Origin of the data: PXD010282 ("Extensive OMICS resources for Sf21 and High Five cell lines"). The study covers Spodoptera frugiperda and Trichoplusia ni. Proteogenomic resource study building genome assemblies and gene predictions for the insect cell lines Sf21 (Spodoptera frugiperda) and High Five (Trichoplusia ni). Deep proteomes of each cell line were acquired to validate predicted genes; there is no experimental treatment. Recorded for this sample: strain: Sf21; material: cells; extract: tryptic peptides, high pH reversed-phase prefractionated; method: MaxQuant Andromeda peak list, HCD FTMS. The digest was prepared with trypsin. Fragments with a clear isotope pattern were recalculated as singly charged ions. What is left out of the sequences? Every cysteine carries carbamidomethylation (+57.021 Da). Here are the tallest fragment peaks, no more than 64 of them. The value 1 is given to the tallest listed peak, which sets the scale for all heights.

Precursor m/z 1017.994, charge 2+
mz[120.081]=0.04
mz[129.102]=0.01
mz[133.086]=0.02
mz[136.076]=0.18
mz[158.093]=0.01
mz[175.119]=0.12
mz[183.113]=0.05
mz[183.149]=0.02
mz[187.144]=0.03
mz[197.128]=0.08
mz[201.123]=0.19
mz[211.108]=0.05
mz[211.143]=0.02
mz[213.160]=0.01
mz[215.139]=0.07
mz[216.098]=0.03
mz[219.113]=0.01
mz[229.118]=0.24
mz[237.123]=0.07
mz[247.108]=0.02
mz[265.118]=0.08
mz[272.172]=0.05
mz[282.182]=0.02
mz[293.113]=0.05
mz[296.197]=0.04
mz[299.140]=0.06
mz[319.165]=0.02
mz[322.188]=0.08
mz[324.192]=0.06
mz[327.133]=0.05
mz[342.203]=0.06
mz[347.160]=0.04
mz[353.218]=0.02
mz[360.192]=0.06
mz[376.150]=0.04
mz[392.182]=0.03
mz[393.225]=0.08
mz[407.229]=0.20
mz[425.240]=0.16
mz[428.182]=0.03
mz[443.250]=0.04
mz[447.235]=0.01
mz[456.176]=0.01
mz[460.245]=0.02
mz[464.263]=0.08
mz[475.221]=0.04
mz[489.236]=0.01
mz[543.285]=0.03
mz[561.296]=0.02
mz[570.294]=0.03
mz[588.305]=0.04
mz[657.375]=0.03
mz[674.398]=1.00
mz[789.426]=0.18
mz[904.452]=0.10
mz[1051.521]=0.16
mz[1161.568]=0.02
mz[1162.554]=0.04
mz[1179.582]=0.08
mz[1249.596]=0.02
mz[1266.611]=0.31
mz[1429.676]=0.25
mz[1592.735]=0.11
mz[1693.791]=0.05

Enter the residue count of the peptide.
17 residues.

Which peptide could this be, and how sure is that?
EVLTYYSQFDDPIAAFR (0.99)

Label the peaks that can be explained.
175.119,y1
322.188,y2
393.225,y3
464.263,y4
674.398,y6
789.426,y7
904.452,y8
1051.521,y9
1179.582,y10
1266.611,y11
1429.676,y12
1592.735,y13
1693.791,y14
229.118,b2
342.203,b3
443.250,b4
158.093,y1-NH3
447.235,y4-NH3
657.375,y6-NH3
1161.568,y10-H2O
1162.554,y10-NH3
1249.596,y11-NH3
211.108,b2-H2O
324.192,b3-H2O
425.240,b4-H2O
588.305,b5-H2O
201.123,a2
183.149,int. PI-CO
187.144,int. LT-CO
197.128,int. LT-H2O
211.143,int. PI
213.160,int. VL
215.139,int. LT
216.098,int. SQ
219.113,int. AF
237.123,int. TY-CO
247.108,int. TY-H2O
265.118,int. TY
282.182,int. PIA
299.140,int. YY-CO
327.133,int. YY
353.218,int. PIAA
428.182,int. TYY
120.081,imm(F)
136.076,imm(Y)

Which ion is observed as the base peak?
m/z 674.398 corresponds to y6, i.e. the last 6 residues (PIAAFR), charge 1+.

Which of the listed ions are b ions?
b2, b3 and b4.

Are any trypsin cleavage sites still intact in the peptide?
No missed sites.